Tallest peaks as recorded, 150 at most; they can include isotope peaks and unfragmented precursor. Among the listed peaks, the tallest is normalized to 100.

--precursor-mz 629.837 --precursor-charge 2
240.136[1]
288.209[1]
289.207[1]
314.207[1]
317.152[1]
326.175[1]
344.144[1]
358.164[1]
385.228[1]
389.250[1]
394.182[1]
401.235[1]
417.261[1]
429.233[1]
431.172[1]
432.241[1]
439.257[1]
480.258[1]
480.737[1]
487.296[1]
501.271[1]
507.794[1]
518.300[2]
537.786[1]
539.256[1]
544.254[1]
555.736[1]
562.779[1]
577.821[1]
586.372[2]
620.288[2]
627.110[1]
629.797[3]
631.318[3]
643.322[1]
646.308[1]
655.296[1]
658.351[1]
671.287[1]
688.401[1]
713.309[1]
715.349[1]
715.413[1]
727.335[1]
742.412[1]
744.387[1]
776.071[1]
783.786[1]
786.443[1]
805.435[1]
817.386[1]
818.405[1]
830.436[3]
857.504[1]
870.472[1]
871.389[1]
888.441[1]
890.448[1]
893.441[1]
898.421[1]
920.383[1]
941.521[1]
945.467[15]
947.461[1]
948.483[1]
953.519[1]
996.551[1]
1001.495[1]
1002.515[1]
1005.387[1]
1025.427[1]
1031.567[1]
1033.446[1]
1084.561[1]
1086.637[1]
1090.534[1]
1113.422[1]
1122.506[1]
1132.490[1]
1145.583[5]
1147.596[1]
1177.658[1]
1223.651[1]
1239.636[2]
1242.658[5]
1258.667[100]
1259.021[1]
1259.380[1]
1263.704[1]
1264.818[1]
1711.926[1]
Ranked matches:
#1 LK(+72.02)DDEVAQLR - strong
Modifications: lactylation on K2; Molecular formula: C53H91N15O20; Matched intensity: 71%; Backbone bonds with an ion: 8 of 9; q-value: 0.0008; Protein: L-lactate dehydrogenase B chain (Ldhb, P16125); Species: Mus musculus; Neutral mass: 1257.659 Da; Order taken from the database: A7-Q8
Ion assignments:
- y2, 288.209
- b2, 314.207
- int DEV, 344.144
- a3, 401.235
- b3, 429.233
- y4, 487.296
- b4, 544.254
- y5, 586.372
- b5-H2O, 655.296
- y6, 715.413
- y7, 830.436
- y8, 945.467
- b9, 1084.561
- y9, 1145.583
- prec, 1258.667

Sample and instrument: Sample species: Mus musculus. The sample: material: kidney. Digest: trypsin. Analysis was carried out on timsTOF Pro. Note that fragments of known charge are reported as if singly charged.